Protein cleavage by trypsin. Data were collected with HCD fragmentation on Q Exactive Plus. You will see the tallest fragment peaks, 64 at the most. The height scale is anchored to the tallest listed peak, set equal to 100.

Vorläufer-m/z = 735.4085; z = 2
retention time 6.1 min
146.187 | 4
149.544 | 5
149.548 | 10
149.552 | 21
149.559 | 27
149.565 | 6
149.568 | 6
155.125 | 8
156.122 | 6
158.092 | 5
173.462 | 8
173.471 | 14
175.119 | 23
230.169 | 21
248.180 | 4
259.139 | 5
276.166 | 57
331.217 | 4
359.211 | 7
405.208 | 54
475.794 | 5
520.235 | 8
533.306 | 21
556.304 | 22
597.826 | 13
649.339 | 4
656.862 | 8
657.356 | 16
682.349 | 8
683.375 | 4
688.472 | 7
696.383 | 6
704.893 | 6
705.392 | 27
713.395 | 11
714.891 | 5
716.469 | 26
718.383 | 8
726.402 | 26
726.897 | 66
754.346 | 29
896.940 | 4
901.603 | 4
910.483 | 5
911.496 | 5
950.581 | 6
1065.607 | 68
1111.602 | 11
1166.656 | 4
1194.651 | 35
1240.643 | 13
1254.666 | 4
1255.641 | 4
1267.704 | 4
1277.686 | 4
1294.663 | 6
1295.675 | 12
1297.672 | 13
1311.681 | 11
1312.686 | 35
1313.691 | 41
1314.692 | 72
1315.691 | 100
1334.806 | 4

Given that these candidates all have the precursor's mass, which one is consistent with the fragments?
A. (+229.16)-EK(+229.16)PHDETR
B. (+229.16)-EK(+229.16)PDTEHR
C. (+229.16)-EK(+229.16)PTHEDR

Option A. Matched b and y ions: 15 for A, 7 for B and 7 for C.

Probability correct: 0.99
Labelled peaks:
| m/z | ion |
|---|---|
| 1065.607 | b5 |
| 726.897 | precursor-NH3²⁺ |
| 276.166 | y2 |
| 405.208 | y3 |
| 1194.651 | b6 |
| 754.346 | y6 |
| 716.469 | b2 |
| 726.402 | precursor-H2O²⁺ |
| 175.119 | y1 |
| 556.304 | y7²⁺ |
| 533.306 | b5²⁺ |
| 230.169 | cleaved tag |
| 597.826 | b6²⁺ |
| 1111.602 | y7 |
| 520.235 | y4 |
| 359.211 | b1 |
| 688.472 | a2 |
| 950.581 | b4 |
| 158.092 | y1-NH3 |
| 259.139 | y2-NH3 |
| 475.794 | b4²⁺ |
| 1277.686 | b7-H2O |
| 1166.656 | a6 |
| 331.217 | a1 |